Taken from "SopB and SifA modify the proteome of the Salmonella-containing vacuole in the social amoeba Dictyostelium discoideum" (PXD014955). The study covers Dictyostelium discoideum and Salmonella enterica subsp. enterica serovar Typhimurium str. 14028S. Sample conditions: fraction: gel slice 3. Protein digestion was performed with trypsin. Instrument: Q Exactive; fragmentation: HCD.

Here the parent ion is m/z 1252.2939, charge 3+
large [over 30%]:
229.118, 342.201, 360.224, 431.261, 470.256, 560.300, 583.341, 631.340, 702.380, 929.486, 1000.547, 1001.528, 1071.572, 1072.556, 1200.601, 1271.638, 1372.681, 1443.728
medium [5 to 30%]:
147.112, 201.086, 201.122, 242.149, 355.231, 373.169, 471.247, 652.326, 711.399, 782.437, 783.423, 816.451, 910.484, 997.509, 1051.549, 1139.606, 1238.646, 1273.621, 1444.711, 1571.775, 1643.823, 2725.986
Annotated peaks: 147.112: y1 +K; 360.224: y3 +NV; 431.261: y4 +A; 560.300: y5 +E; 631.340: y6 +A; 702.380: y7 +A; 929.486: y9 +NI; 1000.547: y10 +A; 1071.572: y11 +A; 1200.601: y12 +E; 1271.638: y13 +A; 1372.681: y14 +T; 1443.728: y15 +A; 1571.775: y16 +Q; 229.118: b2 +DL; 342.201: b3 +L; 470.256: b4 +Q; 583.341: b5 +L; 711.399: b6 +Q; 782.437: b7 +A; 910.484: b8 +Q; 997.509: b9 +S; 1139.606: b11 +AA; 1238.646: b12 +V; 1051.549: b10-17; 201.122: a2; 201.086: internal AE; 242.149: internal LQ; 355.231: internal LLQ; 373.169: internal ATAE
Hits:
1. DLLQLQAQSAAVESTGQATAEAQATAEAANIAAEANVK (confidence 0.99)
Mods: none | Calculated monoisotopic mass: 3753.8657 Da | Residues whose order the peaks leave open: D1-L2, E13-A22, N30-I31, N36-V37